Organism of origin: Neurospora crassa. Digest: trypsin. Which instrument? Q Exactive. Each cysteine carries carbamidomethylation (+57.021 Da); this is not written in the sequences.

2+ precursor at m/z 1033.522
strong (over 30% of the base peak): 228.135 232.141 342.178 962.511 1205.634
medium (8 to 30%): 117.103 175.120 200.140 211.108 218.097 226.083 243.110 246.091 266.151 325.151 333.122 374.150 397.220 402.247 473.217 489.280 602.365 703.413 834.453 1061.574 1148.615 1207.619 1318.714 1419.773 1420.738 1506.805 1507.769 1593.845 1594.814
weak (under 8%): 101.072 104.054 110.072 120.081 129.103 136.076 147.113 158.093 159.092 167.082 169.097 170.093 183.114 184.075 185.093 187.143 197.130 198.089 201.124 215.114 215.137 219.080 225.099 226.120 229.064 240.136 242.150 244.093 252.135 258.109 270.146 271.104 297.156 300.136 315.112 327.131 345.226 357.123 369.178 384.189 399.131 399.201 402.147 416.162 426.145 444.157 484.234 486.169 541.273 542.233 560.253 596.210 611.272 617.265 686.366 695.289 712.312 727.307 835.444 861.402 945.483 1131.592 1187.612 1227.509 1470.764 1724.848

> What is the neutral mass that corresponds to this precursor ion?
The expression (m/z − 1.00728) × 2 evaluates to 2065.029 Da.

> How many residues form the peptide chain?
Number of residues: 20.

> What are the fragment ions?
{"175.12": "y1", "232.14": "y2", "345.23": "y3", "402.25": "y4", "489.28": "y5", "602.37": "y6", "703.41": "y7", "834.45": "y8", "962.51": "y9", "1061.57": "y10", "1148.62": "y11", "1205.63": "y12", "1318.71": "y13", "1419.77": "y14", "1506.81": "y15", "1593.85": "y16", "228.14": "b2", "342.18": "b3", "473.22": "b4", "560.25": "b5", "158.09": "y1-NH3", "215.11": "y2-NH3", "945.48": "y9-NH3", "1131.59": "y11-NH3", "1187.61": "y12-H2O", "211.11": "b2-NH3", "325.15": "b3-NH3", "200.14": "a2", "183.11": "internal LS-H2O", "201.12": "internal LS", "218.10": "internal NM-CO", "219.08": "internal MS", "243.11": "internal QN", "246.09": "internal NM", "315.11": "internal NMS-H2O", "333.12": "internal NMS", "374.15": "internal QNM", "101.07": "imm Q", "104.05": "imm M"}

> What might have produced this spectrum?
1) VQNMSSTLGSVQMTLSGLGR 99%